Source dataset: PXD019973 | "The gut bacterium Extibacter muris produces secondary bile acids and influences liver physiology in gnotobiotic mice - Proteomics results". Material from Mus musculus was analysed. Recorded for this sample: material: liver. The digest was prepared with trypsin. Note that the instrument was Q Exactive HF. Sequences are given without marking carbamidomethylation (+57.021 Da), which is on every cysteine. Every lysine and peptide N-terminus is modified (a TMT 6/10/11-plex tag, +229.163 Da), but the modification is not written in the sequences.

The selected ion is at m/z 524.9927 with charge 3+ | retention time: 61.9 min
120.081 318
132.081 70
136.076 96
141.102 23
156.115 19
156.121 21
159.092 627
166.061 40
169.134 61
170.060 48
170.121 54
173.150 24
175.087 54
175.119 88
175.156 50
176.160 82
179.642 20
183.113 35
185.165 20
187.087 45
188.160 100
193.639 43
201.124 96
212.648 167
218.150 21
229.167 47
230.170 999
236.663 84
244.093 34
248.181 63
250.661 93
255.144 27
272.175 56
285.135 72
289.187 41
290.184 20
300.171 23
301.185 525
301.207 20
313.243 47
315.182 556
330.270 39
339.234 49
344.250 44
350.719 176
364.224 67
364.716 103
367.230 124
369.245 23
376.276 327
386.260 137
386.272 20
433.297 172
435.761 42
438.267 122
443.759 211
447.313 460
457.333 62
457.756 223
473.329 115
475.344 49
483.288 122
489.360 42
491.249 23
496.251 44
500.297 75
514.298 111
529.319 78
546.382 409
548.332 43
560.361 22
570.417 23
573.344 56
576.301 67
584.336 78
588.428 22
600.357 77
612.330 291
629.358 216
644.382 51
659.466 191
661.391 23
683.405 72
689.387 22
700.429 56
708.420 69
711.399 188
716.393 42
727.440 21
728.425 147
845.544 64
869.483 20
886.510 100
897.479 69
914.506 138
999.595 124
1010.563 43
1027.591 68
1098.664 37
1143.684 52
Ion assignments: intact tag at 230.17; Imm-W at 159.09; b_3^2 at 315.18; y_2 at 447.31; y_3 at 546.38; b_3-NH3 at 612.33; b_5^2 at 457.76; b_3 at 629.36; y_4 at 659.47; b_4-NH3 at 711.40; b_4 at 728.43; b_5 at 914.51; a_6 at 999.60; b_2-NH3 at 483.29; b_6^2 at 514.30; b_4^2 at 364.72; a_5 at 886.51; b_2^2 at 250.66; b_5-NH3 at 897.48; b_6 at 1027.59; y_5 at 845.54; a_4 at 700.43; b_1^2 at 193.64; b_6-NH3 at 1010.56; internal-LVK at 570.42; b_1 at 386.27
Assignment: RNEVWLVKA (secure, 99%)
Formula: C67[13C]8H123N17[15N]2O17 | Error: +0.6 ppm | Share of listed intensity explained: 50% | Cleavages seen: 7 of 8 | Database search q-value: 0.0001 | Protein match: Heme-binding protein 1 (Hebp1, Q9R257) | Protein positions: 182-190 | Species: Mus musculus | Neutral mass: 1571.956 Da